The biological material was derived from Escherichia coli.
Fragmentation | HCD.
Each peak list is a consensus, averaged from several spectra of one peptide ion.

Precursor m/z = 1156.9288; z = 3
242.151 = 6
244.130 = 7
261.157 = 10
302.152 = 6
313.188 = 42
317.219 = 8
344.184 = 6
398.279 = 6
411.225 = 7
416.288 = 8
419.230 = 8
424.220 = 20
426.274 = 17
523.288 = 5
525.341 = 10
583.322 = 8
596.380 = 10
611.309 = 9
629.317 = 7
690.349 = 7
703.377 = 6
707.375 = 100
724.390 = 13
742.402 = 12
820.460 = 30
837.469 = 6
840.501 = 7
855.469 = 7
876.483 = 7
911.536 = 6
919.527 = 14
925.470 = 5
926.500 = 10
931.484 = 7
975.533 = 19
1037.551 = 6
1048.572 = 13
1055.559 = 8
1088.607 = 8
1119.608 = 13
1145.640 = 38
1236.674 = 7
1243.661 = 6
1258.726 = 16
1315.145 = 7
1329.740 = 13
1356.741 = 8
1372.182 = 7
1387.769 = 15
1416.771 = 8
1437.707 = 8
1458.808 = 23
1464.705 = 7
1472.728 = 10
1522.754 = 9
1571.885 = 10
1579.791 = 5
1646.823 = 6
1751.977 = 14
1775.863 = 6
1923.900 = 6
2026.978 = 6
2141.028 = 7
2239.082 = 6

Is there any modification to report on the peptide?
No, there is none to report.

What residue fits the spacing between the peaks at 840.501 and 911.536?
The peaks are 71.035 apart, matching alanine (A) with residue mass 71.037.

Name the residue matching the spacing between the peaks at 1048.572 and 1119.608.
The interval measures 71.036 and matches alanine (A), residue mass 71.037.

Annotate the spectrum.
261.157 y2 +NK, 424.220 y3 +Y, 523.288 y4 +V, 707.375 y6 +PS, 820.460 y7 +L, 919.527 y8 +V, 1048.572 y9 +E, 1119.608 y10 +A, 1329.740 y12 +PL, 1416.771 y13 +S, 1646.823 y15 +DD, 1775.863 y16 +E, 1315.145 y23^2, 1472.728 y26^2 +AML, 313.188 b3 +LAQ, 426.274 b4 +L, 525.341 b5 +V, 596.380 b6 +A, 840.501 b8 +ML, 911.536 b9 +A, 244.130 y2-17, 690.349 y6-17, 398.279 a4, 242.151 int. QL, 302.152 int. VAM, 411.225 int. PLAE

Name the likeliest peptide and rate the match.
LAQLVAMLAQFEQHIEDDSPLAEVLPSVYNK
Match confidence: 99%